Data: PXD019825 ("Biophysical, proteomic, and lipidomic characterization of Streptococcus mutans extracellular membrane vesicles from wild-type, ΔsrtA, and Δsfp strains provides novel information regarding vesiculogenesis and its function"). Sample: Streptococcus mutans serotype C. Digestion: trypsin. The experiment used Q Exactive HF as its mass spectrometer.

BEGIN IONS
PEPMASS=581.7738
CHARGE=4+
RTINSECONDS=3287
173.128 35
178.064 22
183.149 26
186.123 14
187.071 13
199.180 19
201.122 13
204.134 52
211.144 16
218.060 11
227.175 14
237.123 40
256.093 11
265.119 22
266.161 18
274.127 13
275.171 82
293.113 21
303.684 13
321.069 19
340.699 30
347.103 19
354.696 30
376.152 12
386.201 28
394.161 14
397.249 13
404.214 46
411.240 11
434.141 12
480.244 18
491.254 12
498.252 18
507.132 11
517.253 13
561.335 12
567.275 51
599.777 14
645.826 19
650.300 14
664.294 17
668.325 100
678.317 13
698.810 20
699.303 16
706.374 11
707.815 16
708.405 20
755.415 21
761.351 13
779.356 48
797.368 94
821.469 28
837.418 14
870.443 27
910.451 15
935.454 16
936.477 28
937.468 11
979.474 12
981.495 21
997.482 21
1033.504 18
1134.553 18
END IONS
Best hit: HKMTPILC(+57.02)C(+57.02)GESLETYEAGK (very strong, 99%)
Modifications: carbamidomethylation on C8 and carbamidomethylation on C9
Formula: C98H158N26O33S3
Monoisotopic mass: 2323.0647 Da
Precursor mass error: +0.6 ppm
Bond coverage: 14 of 19
Source protein: Triosephosphate isomerase (tpiA, P72484)
Residues: 120-139
Organism: Streptococcus mutans
Precursor neutral mass: 2323.066 Da
Marked peaks: 668.325 y6, 797.368 y7, 275.171 y3, 204.134 y2, 567.275 y5, 779.356 y7-H2O, 404.214 y4, 237.123 int. TY-CO, 173.128 int. SL-CO, 354.696 b6^2, 386.201 y4-H2O, 821.469 b7, 183.149 int. PI-CO, 265.119 int. TY, 997.482 y9, 293.113 int. YE, 981.495 b8, 698.810 b12-H2O^2, 199.180 int. IL-CO, 321.069 int. C(+57.02)C(+57.02), 347.103 int. C(+57.02)GE, 498.252 b4, 266.161 b2, 211.144 int. PI, 707.815 b12^2, 699.303 b12-NH3^2, 910.451 y8, 186.123 y2-H2O, 599.777 b10^2, 394.161 int. ETY, 227.175 int. IL, 187.071 int. GE, 201.122 int. SL, 979.474 y9-H2O, 491.254 b8^2, 376.152 int. ETY-H2O, 411.240 b7^2, 507.132 int. C(+57.02)C(+57.02)GE, 218.060 int. C(+57.02)G